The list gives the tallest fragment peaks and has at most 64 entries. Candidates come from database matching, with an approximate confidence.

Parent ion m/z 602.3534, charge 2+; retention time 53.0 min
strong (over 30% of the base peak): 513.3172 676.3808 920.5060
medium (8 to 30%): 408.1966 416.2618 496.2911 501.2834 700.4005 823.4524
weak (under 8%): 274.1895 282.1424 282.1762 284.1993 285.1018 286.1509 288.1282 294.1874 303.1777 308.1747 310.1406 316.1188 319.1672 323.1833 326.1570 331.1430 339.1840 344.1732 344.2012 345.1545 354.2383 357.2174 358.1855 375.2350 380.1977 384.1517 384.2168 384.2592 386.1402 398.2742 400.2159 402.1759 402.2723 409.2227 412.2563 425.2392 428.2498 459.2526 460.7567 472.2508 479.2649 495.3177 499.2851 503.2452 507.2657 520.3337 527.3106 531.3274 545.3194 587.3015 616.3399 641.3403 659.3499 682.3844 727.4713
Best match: ALVPFYPLAGR
Match confidence: confident, 99%
Chemical formula: C59H90N14O13 | Explained intensity: 56% | Measured neutral mass: 1202.692 Da | Order not fixed by the main ion series: A1-V3, A9-R11
Fragment matches:
* 303.1777 = y(3)
* 416.2618 = y(4)
* 513.3172 = y(5)
* 676.3808 = y(6)
* 823.4524 = y(7)
* 920.5060 = y(8)
* 460.7567 = y(8)++
* 284.1993 = b(3)
* 286.1509 = y(3)-NH3
* 496.2911 = y(5)-NH3
* 659.3499 = y(6)-NH3
* 344.2012 = int. VPF
* 408.1966 = int. PFY
* 507.2657 = int. VPFY

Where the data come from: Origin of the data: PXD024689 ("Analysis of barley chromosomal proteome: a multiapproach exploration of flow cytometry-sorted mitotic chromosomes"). The specimen is from Hordeum vulgare. Formaldehyde-fixed flow-sorted chromosomes were decrosslinked by heat, DNA digested by nuclease, proteins digested with trypsin in-gel or in-solution, peptides fractionated by SCX or reversed-phase microgradient, then nanoLC-MS/MS on a maXis UHR-Q-TOF, top-5 data-dependent CID. Recorded for this sample: strain: Morex. The digesting enzyme was trypsin. Data were collected on maXis.